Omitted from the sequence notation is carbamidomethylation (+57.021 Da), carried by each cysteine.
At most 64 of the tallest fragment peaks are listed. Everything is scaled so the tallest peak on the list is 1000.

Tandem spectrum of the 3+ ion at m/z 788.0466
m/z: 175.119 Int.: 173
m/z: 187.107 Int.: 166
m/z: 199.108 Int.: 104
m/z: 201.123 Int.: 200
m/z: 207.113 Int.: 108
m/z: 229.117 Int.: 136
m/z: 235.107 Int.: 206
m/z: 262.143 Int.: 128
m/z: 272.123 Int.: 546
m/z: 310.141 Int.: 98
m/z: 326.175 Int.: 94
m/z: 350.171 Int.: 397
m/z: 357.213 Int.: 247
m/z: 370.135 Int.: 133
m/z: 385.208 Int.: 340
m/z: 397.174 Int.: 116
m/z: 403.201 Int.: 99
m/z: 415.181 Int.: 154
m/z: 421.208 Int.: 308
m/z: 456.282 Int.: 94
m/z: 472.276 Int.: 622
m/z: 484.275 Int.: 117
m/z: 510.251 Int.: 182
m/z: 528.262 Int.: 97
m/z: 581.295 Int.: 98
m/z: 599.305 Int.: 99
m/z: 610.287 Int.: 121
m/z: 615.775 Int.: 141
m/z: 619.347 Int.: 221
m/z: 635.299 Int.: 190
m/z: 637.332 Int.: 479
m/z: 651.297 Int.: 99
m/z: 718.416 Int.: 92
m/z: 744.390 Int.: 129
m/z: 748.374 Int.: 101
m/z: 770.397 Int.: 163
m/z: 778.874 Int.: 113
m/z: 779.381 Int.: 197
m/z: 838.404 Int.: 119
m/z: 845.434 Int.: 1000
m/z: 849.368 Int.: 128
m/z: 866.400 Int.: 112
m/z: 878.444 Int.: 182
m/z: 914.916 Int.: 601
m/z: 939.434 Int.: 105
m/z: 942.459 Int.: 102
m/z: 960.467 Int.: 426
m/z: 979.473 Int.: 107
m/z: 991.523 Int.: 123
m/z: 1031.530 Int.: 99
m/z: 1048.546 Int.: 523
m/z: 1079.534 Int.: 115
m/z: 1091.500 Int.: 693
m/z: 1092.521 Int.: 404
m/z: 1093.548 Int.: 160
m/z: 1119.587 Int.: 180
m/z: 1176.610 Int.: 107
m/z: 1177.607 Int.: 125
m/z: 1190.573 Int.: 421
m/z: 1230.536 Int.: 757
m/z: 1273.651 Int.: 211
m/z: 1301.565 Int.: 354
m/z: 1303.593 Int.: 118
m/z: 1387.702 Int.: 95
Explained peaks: 1230.536 -> y9; 914.916 -> y15^2+; 960.467 -> b17-H2O^2+; 350.171 -> b3; 1301.565 -> y10; 421.208 -> b4; 175.119 -> y1; 187.107 -> b2; 415.181 -> PTES internal; 615.775 -> y9^2+; 849.368 -> y6; 866.400 -> y14^2+; 748.374 -> b14-H2O^2+; 651.297 -> y10^2+; 599.305 -> PTESIA internal; 403.201 -> b4-H2O
Best match: SVYALPTESIAPFHTCYYSR
Match confidence: 90%
Modified residues: only the fixed ones; Elemental formula: C108H156N26O32S; Precursor mass error: +3.4 ppm; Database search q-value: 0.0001; From protein: Cap-specific mRNA (nucleoside-2'-O-)-methyltransferase 1 (Cmtr1, Q9DBC3); Position in protein: 778-797; Taxon: Mus musculus; Measured neutral mass: 2361.118 Da
Likely co-fragmented peptide: STGGPGAGLCVFPLDK [z=2] - 472.276 -> y4; 619.347 -> y5; 718.416 -> y6; 878.444 -> y7; 991.523 -> y8; 1048.546 -> y9; 1119.587 -> y10; 1176.610 -> y11; 1387.702 -> y14

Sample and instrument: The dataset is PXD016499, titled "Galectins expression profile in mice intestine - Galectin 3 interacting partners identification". Taxon: Mus musculus. Conditions of this sample: strain: C57BL/6; material: jejunum enterocytes. Protein digestion was performed with trypsin. The fragments were produced by HCD.